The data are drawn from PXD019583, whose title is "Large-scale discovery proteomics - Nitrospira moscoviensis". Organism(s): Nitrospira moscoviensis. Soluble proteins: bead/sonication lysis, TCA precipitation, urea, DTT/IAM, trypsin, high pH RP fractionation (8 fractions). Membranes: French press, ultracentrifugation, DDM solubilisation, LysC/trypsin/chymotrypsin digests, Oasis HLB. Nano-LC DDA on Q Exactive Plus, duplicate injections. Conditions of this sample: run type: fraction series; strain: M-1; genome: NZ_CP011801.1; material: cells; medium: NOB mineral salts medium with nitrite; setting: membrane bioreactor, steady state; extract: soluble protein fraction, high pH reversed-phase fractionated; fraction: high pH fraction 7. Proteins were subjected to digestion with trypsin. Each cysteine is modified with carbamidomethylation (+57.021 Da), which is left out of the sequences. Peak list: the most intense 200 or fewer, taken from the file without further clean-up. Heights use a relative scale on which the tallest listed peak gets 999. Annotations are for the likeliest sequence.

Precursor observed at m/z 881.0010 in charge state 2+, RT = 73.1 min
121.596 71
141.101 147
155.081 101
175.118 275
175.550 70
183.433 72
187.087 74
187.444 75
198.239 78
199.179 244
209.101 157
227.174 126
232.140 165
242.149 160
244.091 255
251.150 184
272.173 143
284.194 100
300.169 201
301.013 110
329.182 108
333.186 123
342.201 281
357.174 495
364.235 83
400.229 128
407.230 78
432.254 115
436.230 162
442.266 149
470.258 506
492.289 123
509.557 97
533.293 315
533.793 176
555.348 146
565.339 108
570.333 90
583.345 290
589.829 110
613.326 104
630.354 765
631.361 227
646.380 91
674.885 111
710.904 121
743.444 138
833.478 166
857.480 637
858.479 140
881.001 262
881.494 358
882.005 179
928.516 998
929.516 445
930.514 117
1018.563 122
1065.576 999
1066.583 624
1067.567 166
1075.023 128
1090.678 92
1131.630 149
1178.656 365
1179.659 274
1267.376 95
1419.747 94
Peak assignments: y1 = 175.12 | a2 = 199.18 | int(HA) = 209.10 | b2 = 227.17 | y2 = 232.14 | int(AGL) = 242.15 | int(DAG) = 244.09 | int(LH) = 251.15 | int(GLL) = 284.19 | y3 = 333.19 | b3 = 342.20 | int(LDAG) = 357.17 | int(LLH) = 364.24 | y4 = 432.25 | int(LHAN) = 436.23 | a5 = 442.27 | b5 = 470.26 | y10++ = 533.29 | y10++ isotope = 533.79 | a6 = 555.35 | b6-H2O = 565.34 | b6 = 583.35 | y11++ = 589.83 | y6-NH3 = 613.33 | y6 = 630.35 | y6 isotope = 631.36 | y12++ = 646.38 | y13++ = 674.89 | y7 = 743.44 | b8 = 833.48 | y8 = 857.48 | y8 isotope = 858.48 | prec++ = 881.00 | y9 = 928.52 | y9 isotope = 929.52 | y9 2nd isotope = 930.51 | b10 = 1018.56 | y10 = 1065.58 | y10 isotope = 1066.58 | y11 = 1178.66 | y11 isotope = 1179.66
Top hit: LLDAGLLHANLPTVTGR
Confidence in the match: 0.99
Alternative assignments: -
Mods: none
Formula: C78H133N23O23
Calculated mass: 1759.9945 Da
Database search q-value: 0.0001
Organism: Nitrospira moscoviensis
Measured neutral mass: 1759.987 Da
Residues the ladder does not order: P12-T13